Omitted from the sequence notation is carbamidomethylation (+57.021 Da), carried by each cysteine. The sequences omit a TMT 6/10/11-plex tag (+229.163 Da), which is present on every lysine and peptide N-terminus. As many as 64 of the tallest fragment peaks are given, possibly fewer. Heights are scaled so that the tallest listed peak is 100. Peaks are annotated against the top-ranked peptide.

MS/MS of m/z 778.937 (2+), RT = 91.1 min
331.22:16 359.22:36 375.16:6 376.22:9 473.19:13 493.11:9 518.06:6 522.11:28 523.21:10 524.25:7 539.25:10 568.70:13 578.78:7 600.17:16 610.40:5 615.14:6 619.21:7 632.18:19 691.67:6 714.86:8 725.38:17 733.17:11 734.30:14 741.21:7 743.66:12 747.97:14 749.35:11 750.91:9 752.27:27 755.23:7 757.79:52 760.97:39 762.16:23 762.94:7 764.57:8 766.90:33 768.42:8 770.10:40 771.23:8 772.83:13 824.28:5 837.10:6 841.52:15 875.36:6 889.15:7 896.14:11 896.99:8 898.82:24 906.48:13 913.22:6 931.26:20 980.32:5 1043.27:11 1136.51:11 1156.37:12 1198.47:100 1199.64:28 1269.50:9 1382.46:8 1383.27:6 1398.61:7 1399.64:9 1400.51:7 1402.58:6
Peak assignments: y6 = 824.28, y9 = 1198.47, b1 = 359.22, b3 = 619.21, b4 = 733.17, b5 = 896.14, b6 = 1043.27, b7 = 1156.37, b8 = 1269.50, b9 = 1382.46, a1 or y5++ = 331.22, prec-H2O++ = 770.10, y9 iso1 = 1199.64, b9 iso1 = 1383.27
Sequences that fit:
  EPYNYFLLLR [very strong, 99%]
Modified residues: only the fixed ones
Calculated mass: 1555.8602 Da
Share of listed intensity explained: 32%
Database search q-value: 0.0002
From protein: Transformation/transcription domain-associated protein (Trrap, A0A1D5RLL4)
Protein positions: 753-762
Observed mass: 1555.859 Da
Order not fixed by the main ion series: P2-Y3

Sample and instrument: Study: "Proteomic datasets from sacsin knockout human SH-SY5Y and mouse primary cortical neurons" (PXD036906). Derived from Mus musculus. The proteins underwent trypsin digestion. Acquired with CID fragmentation. MS2 resolution: low (0.5 m/z tolerance).